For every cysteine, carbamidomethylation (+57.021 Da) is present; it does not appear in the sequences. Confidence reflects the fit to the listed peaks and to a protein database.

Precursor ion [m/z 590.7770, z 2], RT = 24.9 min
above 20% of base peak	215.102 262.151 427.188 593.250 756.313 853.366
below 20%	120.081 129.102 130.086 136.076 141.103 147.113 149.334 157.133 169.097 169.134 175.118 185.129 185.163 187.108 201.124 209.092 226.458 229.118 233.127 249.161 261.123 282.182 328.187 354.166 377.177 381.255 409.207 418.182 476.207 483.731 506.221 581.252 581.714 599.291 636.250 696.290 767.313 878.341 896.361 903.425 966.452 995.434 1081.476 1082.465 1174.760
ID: VDLPYSEDSR (0.99)
Chemical formula: C50H77N13O20 | Calculated mass: 1179.5408 Da | Error: -1.1 ppm | Intensity explained: 68% | Bond coverage: 9 of 9 | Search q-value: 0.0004 | Observed mass: 1179.539 Da
Matched peaks:
m/z 136.076: immonium Y
m/z 175.118: y1
m/z 187.108: a2
m/z 201.124: DL-CO internal
m/z 215.102: b2
m/z 229.118: DL internal
m/z 233.127: PY-CO internal
m/z 261.123: PY internal
m/z 262.151: y2
m/z 328.187: b3
m/z 377.177: y3
m/z 418.182: y7-H2O++
m/z 427.188: y7++
m/z 483.731: y8++
m/z 506.221: y4
m/z 593.250: y5
m/z 756.313: y6
m/z 853.366: y7
m/z 966.452: y8
m/z 1081.476: y9

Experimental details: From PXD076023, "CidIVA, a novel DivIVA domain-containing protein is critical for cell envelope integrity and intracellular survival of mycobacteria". Recorded for this sample: organism: Mycobacterium smegmatis; material: cell lysate immunoprecipitate; treatment: anti-FLAG pull-down; time: 12 h growth. The protease used was trypsin. The instrument was orbitrap, and the fragmentation method was HCD.